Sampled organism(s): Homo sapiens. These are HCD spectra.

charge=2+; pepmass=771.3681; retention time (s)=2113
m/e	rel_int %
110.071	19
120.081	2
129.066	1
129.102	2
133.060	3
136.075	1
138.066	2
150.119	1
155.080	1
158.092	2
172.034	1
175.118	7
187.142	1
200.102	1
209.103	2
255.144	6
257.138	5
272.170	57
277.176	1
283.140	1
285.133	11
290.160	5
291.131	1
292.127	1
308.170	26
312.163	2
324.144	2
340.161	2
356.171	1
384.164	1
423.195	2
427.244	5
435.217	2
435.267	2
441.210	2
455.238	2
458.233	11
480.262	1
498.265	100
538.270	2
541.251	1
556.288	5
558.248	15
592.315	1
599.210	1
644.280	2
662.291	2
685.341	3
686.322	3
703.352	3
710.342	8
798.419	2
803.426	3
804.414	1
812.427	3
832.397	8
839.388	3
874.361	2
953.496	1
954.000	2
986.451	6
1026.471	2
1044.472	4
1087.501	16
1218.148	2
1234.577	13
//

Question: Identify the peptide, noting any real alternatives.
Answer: VAHFTFQ[Deamidated]PDPEPR
Assignment confidence: 0.99

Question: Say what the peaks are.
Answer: 175.118 -> y(1), 272.170 -> y(2), 498.265 -> y(4), 710.342 -> y(6), 839.388 -> y(7), 986.451 -> y(8), 1087.501 -> y(9), 1234.577 -> y(10), 686.322 -> y(11)^2, 308.170 -> b(3), 455.238 -> b(4), 556.288 -> b(5), 703.352 -> b(6), 832.397 -> b(7), 1044.472 -> b(9), 158.092 -> y(1)-17, 255.144 -> y(2)-17, 290.160 -> b(3)-18, 538.270 -> b(5)-18, 685.341 -> b(6)-18, 1026.471 -> b(9)-18, 427.244 -> a(4), 209.103 -> int(AH), 257.138 -> int(HF-28), 285.133 -> int(HF), 356.171 -> int(AHF), 110.071 -> immonium H, 120.081 -> immonium F

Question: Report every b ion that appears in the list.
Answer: b3, b4, b5, b6, b7 and b9.